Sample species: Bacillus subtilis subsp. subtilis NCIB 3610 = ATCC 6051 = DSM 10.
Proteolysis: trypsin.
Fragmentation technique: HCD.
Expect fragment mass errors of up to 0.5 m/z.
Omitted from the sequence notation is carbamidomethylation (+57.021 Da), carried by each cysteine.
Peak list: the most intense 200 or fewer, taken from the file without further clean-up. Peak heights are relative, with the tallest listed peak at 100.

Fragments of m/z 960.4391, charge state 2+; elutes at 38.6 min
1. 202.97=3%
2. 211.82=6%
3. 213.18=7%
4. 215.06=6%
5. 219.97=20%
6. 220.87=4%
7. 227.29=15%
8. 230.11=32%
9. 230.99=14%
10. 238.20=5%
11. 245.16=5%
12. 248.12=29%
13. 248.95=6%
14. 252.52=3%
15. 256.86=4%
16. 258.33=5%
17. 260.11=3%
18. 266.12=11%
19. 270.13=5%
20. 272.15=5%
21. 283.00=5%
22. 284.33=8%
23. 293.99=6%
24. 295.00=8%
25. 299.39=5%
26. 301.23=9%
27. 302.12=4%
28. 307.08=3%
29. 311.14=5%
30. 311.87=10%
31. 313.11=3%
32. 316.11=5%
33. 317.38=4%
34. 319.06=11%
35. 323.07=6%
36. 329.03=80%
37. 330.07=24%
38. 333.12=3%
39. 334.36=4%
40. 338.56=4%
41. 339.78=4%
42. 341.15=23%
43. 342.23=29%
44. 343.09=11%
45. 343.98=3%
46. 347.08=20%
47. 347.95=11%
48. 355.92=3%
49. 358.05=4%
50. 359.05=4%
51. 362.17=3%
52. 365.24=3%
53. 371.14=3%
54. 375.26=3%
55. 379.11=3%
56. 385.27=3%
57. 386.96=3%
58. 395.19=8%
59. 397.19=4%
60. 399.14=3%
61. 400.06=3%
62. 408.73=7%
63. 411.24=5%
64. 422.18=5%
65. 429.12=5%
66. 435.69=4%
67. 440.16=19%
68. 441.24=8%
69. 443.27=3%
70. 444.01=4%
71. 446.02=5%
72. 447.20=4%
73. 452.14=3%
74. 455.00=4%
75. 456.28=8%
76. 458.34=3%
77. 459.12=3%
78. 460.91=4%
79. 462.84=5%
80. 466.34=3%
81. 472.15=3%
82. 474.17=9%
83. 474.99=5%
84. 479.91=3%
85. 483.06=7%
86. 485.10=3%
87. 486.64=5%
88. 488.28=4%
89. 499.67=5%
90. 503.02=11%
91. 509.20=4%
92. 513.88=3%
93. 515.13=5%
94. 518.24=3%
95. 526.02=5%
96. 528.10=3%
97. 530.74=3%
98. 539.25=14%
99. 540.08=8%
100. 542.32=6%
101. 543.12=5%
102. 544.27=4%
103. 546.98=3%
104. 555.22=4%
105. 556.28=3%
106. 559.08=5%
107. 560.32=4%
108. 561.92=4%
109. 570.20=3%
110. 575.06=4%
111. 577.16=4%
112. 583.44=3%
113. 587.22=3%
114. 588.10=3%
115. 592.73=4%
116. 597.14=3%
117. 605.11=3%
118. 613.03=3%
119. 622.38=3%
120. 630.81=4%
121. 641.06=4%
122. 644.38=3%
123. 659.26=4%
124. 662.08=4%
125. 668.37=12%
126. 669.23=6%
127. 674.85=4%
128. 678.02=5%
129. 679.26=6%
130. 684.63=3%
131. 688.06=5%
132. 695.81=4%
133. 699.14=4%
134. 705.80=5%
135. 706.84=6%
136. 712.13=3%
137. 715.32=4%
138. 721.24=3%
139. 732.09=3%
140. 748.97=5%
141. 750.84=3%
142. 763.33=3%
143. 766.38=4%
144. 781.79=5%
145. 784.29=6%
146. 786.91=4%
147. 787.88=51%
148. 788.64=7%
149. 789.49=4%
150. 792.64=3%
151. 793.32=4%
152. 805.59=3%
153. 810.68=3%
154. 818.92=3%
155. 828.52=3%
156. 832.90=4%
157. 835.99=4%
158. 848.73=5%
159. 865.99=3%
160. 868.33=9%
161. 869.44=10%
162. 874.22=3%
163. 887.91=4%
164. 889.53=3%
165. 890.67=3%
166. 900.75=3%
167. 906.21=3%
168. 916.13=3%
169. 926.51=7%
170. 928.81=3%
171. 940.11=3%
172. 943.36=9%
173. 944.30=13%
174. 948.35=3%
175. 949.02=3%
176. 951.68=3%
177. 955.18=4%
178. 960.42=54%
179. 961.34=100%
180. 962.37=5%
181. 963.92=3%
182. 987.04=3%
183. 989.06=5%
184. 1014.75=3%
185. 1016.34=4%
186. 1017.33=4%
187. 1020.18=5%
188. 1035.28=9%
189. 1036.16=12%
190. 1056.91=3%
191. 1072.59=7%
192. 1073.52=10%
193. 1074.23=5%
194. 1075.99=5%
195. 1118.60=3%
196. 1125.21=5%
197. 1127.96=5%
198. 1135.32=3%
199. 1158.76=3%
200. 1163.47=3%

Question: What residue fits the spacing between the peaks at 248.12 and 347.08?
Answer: A difference of 98.96 is observed; it matches valine (V), residue mass 99.07.

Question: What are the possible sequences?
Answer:
  CSVPEDCGFSIEVVGHK [confident, 99%]

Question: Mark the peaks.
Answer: y3 (341.15) | y4 (440.16) | y5 (539.25) | y6 (668.37) | y8 (868.33) | y10 (1072.59) | b2 (248.12) | b3 (347.08) | y2-H2O (266.12) | b2-H2O (230.11) | b3-H2O (329.03) | b5-H2O (555.22) | a2 (219.97) | a3 (319.06) | y6 iso1 (669.23)